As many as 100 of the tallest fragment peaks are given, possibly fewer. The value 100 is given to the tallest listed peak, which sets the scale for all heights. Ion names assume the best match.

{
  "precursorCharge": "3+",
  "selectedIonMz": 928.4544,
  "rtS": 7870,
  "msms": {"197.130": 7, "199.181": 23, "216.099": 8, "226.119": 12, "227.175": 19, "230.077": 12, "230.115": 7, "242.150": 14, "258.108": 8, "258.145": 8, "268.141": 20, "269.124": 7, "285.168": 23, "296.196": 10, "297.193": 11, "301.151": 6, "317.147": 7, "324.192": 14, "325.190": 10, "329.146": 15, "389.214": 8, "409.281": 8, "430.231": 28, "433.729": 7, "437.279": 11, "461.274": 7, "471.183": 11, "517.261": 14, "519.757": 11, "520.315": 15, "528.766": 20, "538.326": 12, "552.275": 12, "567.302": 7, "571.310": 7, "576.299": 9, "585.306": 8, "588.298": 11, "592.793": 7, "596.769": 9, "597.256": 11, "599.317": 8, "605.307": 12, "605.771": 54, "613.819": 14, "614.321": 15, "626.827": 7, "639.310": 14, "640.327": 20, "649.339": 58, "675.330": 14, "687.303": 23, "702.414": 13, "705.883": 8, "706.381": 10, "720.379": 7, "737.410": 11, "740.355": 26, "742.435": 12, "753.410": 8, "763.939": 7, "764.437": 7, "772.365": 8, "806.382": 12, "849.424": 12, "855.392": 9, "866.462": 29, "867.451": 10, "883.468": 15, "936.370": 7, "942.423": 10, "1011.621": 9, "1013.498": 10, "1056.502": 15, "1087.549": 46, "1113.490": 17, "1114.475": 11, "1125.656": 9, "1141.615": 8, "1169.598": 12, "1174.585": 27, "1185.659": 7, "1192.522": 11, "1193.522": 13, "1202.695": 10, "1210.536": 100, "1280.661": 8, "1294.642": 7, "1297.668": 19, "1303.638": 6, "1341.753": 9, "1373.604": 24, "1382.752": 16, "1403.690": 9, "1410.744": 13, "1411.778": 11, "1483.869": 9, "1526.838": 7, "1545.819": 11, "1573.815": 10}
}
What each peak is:
mz,ion
242.150,internal-IGA
258.145,y2-NH3
268.141,b2-NH3
269.124,internal-PGN
285.168,b2
389.214,y3
433.729,b8 2+
471.183,internal-PGNSD
519.757,b9-H2O 2+
528.766,b9 2+
552.275,y4
567.302,b5
576.299,b10-H2O 2+
585.306,b10 2+
596.769,y11-H2O 2+
597.256,y11-NH3 2+
605.307,b11-NH3 2+
605.771,y11 2+
613.819,b11 2+
614.321,b11 2+ isotope
639.310,y5
640.327,b12-H2O 2+
649.339,b12 2+
687.303,y12 2+
705.883,b13 2+
706.381,b13 2+ isotope
720.379,b7-NH3
737.410,b7
740.355,y6
849.424,b8-NH3
855.392,y7
866.462,b8
942.423,y8
1013.498,b19-H2O 2+
1113.490,y10
1141.615,a10
1169.598,b10
1192.522,y11-H2O
1193.522,y11-NH3
1210.536,y11
1280.661,b12-NH3
1297.668,b12
1373.604,y12
1382.752,a13
1410.744,b13
1545.819,a14
1573.815,b14
Assignment: QRPGQGLEW[Trp->Kynurenin]IGAIYPGNSDTSYNQK [90%]
Mods: oxidation to kynurenine on W9
Elemental formula: C121H183N35O41
Theoretical neutral mass: 2782.3311 Da
Share of listed intensity explained: 56%
Measured neutral mass: 2782.341 Da
Order not fixed by the main ion series: Q1-R2, P3-Q5, G6-L7, G16-N17, N23-K25

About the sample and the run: Digestion of the proteins employed trypsin. Instrument and fragmentation method: Q Exactive HF, HCD.